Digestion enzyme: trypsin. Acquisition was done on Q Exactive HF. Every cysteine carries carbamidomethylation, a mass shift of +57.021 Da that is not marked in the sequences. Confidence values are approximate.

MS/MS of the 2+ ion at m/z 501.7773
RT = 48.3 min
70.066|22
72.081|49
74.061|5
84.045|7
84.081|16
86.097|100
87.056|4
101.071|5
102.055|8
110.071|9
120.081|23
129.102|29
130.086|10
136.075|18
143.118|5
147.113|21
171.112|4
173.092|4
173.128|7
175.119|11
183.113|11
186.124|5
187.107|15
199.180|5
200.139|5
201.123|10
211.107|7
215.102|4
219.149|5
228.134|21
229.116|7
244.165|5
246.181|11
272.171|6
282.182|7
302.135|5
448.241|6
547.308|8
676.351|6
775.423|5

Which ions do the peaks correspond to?
  72.081 imm(V)
  84.045 imm(E-H2O)
  84.081 imm(K-NH3)
  86.097 imm(L/I)
  87.056 imm(N)
  102.055 imm(E)
  129.102 y1-H2O
  130.086 y1-NH3
  147.113 y1
  187.107 internal VS
  200.139 a2
  201.123 internal VE-CO
  211.107 b2-NH3
  215.102 internal DV
  228.134 b2
  229.116 internal VE
  246.181 y2
  302.135 internal VSD
  448.241 y4
  547.308 y5
  676.351 y6
  775.423 y7

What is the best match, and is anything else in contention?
{"LNVEVSDVK": "secure, 99%"}

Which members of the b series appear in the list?
b2.